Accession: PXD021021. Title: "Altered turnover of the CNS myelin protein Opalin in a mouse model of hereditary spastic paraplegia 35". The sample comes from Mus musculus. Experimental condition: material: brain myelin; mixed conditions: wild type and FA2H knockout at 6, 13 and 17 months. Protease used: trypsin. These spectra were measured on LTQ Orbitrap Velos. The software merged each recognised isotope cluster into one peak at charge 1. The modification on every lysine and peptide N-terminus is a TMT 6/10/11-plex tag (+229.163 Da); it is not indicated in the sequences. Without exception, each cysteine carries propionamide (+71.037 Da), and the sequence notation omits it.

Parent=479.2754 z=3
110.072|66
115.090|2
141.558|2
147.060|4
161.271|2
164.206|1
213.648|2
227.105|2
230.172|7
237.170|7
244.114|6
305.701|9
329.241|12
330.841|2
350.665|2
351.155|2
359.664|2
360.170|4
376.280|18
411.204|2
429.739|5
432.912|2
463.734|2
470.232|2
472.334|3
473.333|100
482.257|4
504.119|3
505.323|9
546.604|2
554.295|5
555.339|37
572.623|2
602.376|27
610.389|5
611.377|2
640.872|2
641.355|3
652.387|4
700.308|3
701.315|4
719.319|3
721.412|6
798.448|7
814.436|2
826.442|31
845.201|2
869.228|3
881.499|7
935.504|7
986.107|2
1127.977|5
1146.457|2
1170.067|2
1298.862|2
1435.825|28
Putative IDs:
1) VPEPCHPK (0.99)
Mods: only the fixed ones; Molecular formula: C59[13C]8H108N14[15N]2O16S; Monoisotopic mass: 1434.8059 Da; Share of listed intensity explained: 71%; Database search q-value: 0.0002; Protein's organism: Mus musculus; Stretches of unproven order: P2-E3
Ion assignments:
Imm-H 110.072
PE internal 227.105
intact tag 230.172
y2++ 237.170
y3++ 305.701
b1 329.241
y1 376.280
y2 473.333
b6++ 482.257
y7++ 554.295
b3 555.339
y3 610.389
b4 652.387
a5 798.448
b5 826.442
y5 881.499
prec 1435.825